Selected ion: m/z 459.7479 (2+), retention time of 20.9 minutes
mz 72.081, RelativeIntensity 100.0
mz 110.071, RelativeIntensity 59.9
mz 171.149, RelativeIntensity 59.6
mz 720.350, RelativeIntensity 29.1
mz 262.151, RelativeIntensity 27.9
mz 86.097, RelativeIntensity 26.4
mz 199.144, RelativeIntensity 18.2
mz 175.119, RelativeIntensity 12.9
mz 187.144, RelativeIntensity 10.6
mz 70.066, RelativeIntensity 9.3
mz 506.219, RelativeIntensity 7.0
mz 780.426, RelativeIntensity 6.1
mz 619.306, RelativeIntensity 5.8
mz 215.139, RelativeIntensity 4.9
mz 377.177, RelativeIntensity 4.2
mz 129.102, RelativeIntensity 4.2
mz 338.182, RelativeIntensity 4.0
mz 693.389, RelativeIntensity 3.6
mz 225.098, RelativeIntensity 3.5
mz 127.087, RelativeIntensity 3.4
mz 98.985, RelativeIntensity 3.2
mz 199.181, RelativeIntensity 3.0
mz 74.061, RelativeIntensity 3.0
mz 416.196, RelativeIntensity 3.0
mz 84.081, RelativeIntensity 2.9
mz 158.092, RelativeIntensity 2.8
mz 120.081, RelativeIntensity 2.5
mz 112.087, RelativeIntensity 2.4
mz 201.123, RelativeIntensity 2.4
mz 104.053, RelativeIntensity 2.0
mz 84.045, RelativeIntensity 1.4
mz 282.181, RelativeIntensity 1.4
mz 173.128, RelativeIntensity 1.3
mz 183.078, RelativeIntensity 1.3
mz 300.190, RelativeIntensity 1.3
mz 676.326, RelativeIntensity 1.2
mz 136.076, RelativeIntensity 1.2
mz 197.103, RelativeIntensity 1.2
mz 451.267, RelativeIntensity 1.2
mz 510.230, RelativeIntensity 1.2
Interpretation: VVTLEDSR
Probability correct: 0.99
Chemical formula: C38H67N11O15 | Matched intensity: 73% | Source protein: Uncharacterized protein YggN (yggN, P0ADT1) | Residues: 224-231 | Neutral mass: 917.481 Da | Order not shown by the fragments: none
Peak identities:
m/z 175.119: y1
m/z 262.151: y2
m/z 377.177: y3
m/z 506.219: y4
m/z 619.306: y5
m/z 720.350: y6
m/z 199.144: b2
m/z 300.190: b3
m/z 158.092: y1-NH3
m/z 282.181: b3-H2O
m/z 171.149: a2
m/z 173.128: int VT-CO
m/z 187.144: int TL-CO
m/z 201.123: int VT
m/z 215.139: int TL
m/z 72.081: imm(V)
m/z 74.061: imm(T)
m/z 84.045: imm(E-H2O)
m/z 86.097: imm(L/I)
m/z 112.087: imm(R-NH3)
Likely also present: HSIEYLR, charge 2, m/z 459.25; its peaks: b2 225.098, b3 338.182, y3 451.267, y5 693.389, y6 780.426

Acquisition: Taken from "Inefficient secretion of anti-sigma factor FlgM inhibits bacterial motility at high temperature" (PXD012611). Taxon: Escherichia coli. Experimental condition: run type: fraction series; material: cells; pool: peptides of all growth temperatures (37°C and 42°C); extract: high pH reversed-phase peptide fraction. Proteolytic enzyme: trypsin. Instrument used: Q Exactive.